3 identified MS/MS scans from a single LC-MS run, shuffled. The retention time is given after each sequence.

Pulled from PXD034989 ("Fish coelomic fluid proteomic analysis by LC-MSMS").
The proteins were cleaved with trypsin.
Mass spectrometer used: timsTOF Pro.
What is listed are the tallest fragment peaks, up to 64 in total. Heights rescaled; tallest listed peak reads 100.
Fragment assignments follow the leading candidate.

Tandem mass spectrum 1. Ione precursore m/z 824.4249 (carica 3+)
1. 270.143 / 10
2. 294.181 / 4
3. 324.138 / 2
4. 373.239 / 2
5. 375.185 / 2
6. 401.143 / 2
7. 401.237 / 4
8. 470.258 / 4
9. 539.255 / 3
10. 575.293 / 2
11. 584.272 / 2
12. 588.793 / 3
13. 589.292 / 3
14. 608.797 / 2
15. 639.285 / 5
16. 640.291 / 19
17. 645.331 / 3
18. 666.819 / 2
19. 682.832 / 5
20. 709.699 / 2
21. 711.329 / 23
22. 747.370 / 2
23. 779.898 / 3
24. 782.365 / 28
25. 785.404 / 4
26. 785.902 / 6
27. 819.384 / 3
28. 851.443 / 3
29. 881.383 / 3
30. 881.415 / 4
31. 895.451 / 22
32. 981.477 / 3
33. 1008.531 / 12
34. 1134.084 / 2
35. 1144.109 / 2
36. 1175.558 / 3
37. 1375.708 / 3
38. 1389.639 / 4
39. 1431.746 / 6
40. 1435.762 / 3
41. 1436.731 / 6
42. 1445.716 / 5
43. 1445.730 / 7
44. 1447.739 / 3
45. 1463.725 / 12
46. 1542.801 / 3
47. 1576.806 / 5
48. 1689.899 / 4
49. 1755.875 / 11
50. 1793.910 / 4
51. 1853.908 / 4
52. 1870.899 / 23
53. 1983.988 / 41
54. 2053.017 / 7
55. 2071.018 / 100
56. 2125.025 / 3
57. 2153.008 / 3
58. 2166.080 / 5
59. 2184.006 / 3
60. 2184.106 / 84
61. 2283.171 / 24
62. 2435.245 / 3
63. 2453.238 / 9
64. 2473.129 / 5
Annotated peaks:
b3-H2O: 270.143
y2: 294.181
b4: 401.237
b5-H2O: 470.258
y6: 640.291
b12(2+): 682.832
y7: 711.329
b14-H2O(2+): 779.898
y8: 782.365
y15(2+): 785.404
y15(2+) iso1: 785.902
y9: 895.451
y10: 1008.531
b13-H2O: 1445.716
b13: 1463.725
b14: 1576.806
b15: 1689.899
y16: 1755.875
y17: 1870.899
y18: 1983.988
y19-H2O: 2053.017
y19: 2071.018
y20-H2O: 2166.080
y20: 2184.106
y21: 2283.171
Putative IDs:
1. STVLSLDWHPNNVLLAAGSSDFK, secure
Elution time: 84.0 minutes

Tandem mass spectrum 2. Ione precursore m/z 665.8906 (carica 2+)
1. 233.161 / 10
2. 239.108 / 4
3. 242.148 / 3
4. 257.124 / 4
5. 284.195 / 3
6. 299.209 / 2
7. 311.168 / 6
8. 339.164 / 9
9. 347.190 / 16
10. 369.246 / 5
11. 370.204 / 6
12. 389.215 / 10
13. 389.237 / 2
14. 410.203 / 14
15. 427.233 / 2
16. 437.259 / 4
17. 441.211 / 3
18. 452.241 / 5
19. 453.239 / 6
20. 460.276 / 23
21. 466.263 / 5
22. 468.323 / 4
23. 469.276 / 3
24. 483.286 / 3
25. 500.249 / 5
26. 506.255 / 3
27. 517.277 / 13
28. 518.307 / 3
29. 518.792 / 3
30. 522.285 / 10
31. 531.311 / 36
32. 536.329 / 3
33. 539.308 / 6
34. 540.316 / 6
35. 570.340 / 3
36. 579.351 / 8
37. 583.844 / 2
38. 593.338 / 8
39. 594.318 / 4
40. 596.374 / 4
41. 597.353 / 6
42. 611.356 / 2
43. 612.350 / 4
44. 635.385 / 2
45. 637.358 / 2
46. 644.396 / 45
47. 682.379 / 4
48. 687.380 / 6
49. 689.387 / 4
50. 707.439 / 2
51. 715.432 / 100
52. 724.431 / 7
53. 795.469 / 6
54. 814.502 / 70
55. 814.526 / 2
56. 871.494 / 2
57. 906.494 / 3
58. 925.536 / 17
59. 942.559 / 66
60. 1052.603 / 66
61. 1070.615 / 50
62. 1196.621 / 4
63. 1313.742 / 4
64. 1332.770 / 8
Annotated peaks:
a2: 233.161
LQ internal: 242.148
QQ internal: 257.124
VAL internal: 284.195
y3: 347.190
ALAL internal: 369.246
b3: 389.215
y4: 460.276
LQQV internal: 469.276
b4-NH3: 500.249
b4: 517.277
y5: 531.311
y11-NH3(2+): 583.844
y6: 644.396
b6: 687.380
y7: 715.432
y8: 814.502
b8: 871.494
y9-NH3: 925.536
y9: 942.559
y10-H2O: 1052.603
y10: 1070.615
Putative IDs:
1. FLQQVALALAEK, secure
Elution time: 72.6 minutes

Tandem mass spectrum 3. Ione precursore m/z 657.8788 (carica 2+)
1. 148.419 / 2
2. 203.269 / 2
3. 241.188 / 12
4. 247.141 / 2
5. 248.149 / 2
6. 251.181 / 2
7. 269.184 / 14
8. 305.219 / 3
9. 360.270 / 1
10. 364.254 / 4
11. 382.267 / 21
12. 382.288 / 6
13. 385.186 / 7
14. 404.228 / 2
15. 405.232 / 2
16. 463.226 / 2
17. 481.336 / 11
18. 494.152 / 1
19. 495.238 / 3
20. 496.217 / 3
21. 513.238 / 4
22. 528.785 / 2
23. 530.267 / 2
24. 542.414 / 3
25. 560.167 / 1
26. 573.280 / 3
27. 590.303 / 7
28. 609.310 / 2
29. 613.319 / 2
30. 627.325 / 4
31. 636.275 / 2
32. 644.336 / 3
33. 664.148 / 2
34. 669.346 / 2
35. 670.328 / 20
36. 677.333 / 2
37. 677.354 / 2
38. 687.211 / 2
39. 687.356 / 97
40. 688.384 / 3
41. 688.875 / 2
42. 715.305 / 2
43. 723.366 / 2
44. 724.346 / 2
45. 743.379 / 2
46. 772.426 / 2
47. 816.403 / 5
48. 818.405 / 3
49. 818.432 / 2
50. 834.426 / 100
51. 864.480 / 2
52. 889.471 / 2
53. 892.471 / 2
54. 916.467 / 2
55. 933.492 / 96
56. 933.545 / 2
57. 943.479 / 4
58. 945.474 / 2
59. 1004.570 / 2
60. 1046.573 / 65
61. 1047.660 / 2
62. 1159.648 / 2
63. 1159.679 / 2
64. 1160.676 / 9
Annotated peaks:
a2: 241.188
VF internal: 247.141
b2: 269.184
b3-H2O: 364.254
b3: 382.267
PWT internal: 385.186
y3: 404.228
b4: 481.336
y4-NH3: 573.280
y4: 590.303
y5-H2O: 669.346
y5-NH3: 670.328
y5: 687.356
y6-H2O: 816.403
y6: 834.426
y7-NH3: 916.467
y7: 933.492
y8: 1046.573
y9: 1159.648
Putative IDs:
1. [+42.0106]-LLIVFPWTQR, secure
Elution time: 99.4 minutes